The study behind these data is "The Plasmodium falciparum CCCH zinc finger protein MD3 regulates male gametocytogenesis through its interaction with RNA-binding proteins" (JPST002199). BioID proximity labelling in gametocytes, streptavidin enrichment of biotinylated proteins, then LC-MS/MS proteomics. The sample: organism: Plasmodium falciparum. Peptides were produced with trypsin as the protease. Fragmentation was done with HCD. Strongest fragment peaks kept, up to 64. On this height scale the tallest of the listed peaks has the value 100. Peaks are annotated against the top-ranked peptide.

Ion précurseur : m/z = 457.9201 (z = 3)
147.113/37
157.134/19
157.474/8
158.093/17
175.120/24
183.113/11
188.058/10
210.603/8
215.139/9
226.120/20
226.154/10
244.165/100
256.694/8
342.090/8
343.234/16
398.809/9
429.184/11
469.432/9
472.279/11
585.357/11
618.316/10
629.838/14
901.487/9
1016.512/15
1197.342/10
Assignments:
y1	147.11
y2	244.17
y3	343.23
y4	472.28
y5	585.36
y8	901.49
y9	1016.51
y11^2+	629.84
y2-H2O	226.15
internal TL	215.14
Potential peptides: {"INKDQSTLEVPK": 0.99}
PTMs: none | Chemical formula: C59H102N16O21 | Error: -1.5 ppm | Bonds covered: 8 of 11 | Measured neutral mass: 1370.738 Da